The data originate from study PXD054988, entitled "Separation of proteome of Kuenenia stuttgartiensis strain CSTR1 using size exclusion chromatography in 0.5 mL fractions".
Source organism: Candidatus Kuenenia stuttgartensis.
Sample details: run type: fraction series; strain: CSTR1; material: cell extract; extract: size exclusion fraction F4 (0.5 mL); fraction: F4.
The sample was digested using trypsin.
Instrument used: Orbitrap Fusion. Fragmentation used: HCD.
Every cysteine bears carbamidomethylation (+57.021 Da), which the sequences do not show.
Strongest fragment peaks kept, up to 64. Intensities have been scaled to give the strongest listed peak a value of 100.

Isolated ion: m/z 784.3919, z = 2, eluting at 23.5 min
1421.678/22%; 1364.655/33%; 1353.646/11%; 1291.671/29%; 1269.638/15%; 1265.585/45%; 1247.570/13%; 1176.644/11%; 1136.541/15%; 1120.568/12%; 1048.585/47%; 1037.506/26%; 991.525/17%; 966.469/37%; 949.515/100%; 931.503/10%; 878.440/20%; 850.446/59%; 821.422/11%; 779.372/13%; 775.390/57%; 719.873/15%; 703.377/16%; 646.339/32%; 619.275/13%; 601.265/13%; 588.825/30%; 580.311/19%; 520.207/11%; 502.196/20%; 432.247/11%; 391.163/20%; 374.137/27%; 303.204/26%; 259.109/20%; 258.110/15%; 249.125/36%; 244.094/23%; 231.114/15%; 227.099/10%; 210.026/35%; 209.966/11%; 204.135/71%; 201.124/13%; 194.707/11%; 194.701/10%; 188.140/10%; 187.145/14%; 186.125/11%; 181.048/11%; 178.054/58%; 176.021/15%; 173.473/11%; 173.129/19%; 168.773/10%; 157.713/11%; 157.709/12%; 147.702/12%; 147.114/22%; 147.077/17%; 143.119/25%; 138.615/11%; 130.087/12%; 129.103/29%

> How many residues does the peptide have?
Length: 13 residues.

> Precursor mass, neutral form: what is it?
Subtract 1.00728 from the m/z and multiply the result by 2: 1566.769 Da.

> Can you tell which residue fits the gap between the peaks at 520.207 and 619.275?
The residue matching the gap of 99.068 is valine (V), residue mass 99.068.

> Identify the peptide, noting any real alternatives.
EFDQVVFRDEVGK (confidence 0.99)

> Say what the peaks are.
949.515 y8+, 204.135 y2+, 850.446 y7+, 775.390 precursor-H2O++, 1048.585 y9+, 1265.585 b10+, 249.125 a2+, 1364.655 b11+, 646.339 y11++, 588.825 y10++, 129.103 y1-H2O+, 1291.671 y11+, 374.137 b3-H2O+, 303.204 y3+, 244.094 DQ internal, 1421.678 b12+, 147.114 y1+, 259.109 b2-H2O+, 502.196 b4-H2O+, 391.163 FDQ internal, 580.311 y10-NH3++, 703.377 y6+, 1136.541 b9+, 719.873 y12++, 601.265 b5-H2O+, 619.275 b5+, 1247.570 b10-H2O+, 130.087 y1-NH3+, 1176.644 y10+, 432.247 y4+, 186.125 y2-H2O+, 520.207 b4+, 931.503 y8-H2O+